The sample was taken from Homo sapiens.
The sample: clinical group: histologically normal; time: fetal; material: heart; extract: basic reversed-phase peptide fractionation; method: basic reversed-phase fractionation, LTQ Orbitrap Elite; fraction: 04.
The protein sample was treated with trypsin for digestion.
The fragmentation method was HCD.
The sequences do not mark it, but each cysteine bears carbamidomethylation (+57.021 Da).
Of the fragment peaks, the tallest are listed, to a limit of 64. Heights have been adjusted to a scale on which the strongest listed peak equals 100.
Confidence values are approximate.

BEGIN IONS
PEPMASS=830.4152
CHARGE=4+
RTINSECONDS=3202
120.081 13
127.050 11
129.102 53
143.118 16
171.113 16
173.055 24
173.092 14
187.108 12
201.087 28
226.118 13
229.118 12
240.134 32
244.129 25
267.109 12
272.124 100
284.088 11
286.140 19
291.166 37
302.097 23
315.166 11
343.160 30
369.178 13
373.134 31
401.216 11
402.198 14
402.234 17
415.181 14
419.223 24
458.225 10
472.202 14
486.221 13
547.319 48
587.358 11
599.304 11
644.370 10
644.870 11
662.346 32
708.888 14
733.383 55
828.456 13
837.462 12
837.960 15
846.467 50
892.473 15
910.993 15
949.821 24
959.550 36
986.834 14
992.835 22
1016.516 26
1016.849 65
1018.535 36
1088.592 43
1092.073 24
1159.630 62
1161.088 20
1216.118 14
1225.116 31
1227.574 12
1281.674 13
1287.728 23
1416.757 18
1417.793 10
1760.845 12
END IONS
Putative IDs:
- GDVAEGDLIEHFSQFGTVEKAEIIADKQSGK 99%
Elemental formula: C145H228N38O51
Theoretical neutral mass: 3317.6416 Da
Intensity explained: 86%
Backbone bonds with an ion: 21 of 30
Protein match: Heterogeneous nuclear ribonucleoprotein A0 (HNRNPA0, Q13151)
Protein's organism: Homo sapiens
Observed mass: 3317.632 Da
Order taken from the database: G1-D2, G6-D7, E10-H11, S13-Q14, G16-V18, S29-K31
Peak annotations: y3+ at 291.166; y4+ at 419.223; y5+ at 547.319; y6+ at 662.346; y7+ at 733.383; y8+ at 846.467; y9+ at 959.550; y10+ at 1088.592; y11+ at 1159.630; y12+ at 1287.728; y12++ at 644.370; y13+ at 1416.757; y13++ at 708.888; y16++ at 837.462; y17++ at 910.993; y19++ at 1018.535; y20++ at 1092.073; y22++ at 1225.116; y24+++ at 892.473; y26+++ at 949.821; y27+++ at 992.835; y28+++ at 1016.516; b2+ at 173.055; b3+ at 272.124; b4+ at 343.160; b5+ at 472.202; y1-H2O+ at 129.102; y2-NH3+ at 187.108; y4-H2O+ at 401.216; y4-NH3+ at 402.198; y8-H2O+ at 828.456; y22-H2O++ at 1216.118; a3+ at 244.129; a4+ at 315.166; int. VA-CO at 143.118; int. VA at 171.113; int. AE-CO at 173.092; int. AE at 201.087; int. DL at 229.118; int. EH at 267.109; int. EGD-H2O at 284.088; int. DVA at 286.140; int. EGD at 302.097; int. AEGD at 373.134; int. DVAE at 415.181; int. EKAE at 458.225; imm. F at 120.081; y12++ iso1 at 644.870; y16++ iso1 at 837.960; y28+++ iso1 at 1016.849